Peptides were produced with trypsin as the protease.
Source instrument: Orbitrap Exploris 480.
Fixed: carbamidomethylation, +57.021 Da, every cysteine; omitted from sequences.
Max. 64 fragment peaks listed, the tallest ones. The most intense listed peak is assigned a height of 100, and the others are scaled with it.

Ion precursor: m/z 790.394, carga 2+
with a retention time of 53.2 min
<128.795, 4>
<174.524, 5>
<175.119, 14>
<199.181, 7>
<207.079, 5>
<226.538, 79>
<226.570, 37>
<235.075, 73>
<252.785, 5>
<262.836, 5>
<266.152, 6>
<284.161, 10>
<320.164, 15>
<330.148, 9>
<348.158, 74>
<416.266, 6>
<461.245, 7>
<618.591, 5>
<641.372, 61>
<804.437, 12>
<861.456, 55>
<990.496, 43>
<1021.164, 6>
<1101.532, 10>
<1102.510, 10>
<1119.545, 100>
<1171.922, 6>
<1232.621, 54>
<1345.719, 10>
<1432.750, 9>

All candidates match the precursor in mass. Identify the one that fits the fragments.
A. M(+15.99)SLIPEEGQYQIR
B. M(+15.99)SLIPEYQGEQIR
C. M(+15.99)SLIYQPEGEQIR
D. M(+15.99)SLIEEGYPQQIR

Final answer: D, M(+15.99)SLIEEGYPQQIR. Matched b and y ions: 9 for A, 9 for B, 9 for C and 13 for D.

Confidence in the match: almost certain, 99%
Peak labels:
175.119  y1
207.079  a2
235.075  b2
284.161  b3-CH4SO
320.164  a3
330.148  b3-H2O
348.158  b3
416.266  y3
461.245  b4
641.372  y5
804.437  y6
861.456  y7
990.496  y8
1101.532  y9-H2O
1102.510  y9-NH3
1119.545  y9
1232.621  y10
1345.719  y11
1432.750  y12